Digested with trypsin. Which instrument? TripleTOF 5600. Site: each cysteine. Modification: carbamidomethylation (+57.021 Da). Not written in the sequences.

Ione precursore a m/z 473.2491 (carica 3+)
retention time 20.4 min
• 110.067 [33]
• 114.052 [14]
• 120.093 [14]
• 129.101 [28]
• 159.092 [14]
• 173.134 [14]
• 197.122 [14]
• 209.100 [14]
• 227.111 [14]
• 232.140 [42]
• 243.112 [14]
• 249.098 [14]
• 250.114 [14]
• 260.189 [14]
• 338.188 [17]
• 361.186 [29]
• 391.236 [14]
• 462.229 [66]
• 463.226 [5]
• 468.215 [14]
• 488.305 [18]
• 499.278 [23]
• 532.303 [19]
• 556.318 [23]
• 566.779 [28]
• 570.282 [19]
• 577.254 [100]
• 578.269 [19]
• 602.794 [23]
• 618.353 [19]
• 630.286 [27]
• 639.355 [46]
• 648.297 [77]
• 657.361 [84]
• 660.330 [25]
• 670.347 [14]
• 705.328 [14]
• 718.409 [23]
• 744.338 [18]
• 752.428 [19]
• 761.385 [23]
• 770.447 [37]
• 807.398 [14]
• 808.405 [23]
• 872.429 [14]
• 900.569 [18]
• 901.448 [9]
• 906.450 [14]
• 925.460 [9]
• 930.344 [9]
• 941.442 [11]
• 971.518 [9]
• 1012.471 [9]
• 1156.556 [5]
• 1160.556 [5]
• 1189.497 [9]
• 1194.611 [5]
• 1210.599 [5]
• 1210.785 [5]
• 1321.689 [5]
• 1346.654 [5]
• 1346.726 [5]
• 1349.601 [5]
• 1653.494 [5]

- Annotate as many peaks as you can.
  232.14 (y2) | 361.19 (y3) | 462.23 (y4) | 499.28 (b5) | 556.32 (b6) | 577.25 (y5) | 630.29 (y6-18) | 639.36 (b7-18) | 648.30 (y6) | 657.36 (b7) | 744.34 (y7-17) | 752.43 (b8-18) | 761.39 (y7) | 770.45 (b8) | 901.45 (y9-18)

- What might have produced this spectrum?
  KAGLEGTLADTEGR (prob. 0.99)